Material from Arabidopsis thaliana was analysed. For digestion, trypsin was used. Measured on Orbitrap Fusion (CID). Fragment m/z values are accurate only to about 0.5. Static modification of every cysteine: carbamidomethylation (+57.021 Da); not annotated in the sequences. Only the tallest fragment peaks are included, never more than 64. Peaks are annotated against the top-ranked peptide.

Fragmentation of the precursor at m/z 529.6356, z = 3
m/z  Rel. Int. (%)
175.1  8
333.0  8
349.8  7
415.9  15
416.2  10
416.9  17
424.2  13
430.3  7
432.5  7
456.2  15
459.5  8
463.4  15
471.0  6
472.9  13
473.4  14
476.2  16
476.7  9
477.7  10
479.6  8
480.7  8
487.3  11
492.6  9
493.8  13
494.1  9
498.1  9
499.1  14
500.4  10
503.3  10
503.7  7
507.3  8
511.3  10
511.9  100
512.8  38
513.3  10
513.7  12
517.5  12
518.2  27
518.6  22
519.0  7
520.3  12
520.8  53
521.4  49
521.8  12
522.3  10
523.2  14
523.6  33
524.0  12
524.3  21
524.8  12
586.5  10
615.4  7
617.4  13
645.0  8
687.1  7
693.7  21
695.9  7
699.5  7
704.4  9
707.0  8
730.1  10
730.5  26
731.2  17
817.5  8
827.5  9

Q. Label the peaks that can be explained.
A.
175.1 y_1 +R
472.9 y_8^2
730.1 y_13^2
827.5 b_8
520.8 b_10^2 +VN
707.0 b_13^2 +DKE
511.9 b_10-H2O^2
615.4 a_6
523.6 p-H2O^3

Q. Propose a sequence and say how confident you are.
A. KSQSLVALVNDKER (strong, 90%)

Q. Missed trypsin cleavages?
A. The chain stayed uncut after K1 and K12, which makes 2.

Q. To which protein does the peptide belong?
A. Clathrin interactor EPSIN 2 (EPSIN2, Q67YI9), residues 132 to 145; number of other genes with the same peptide: 1.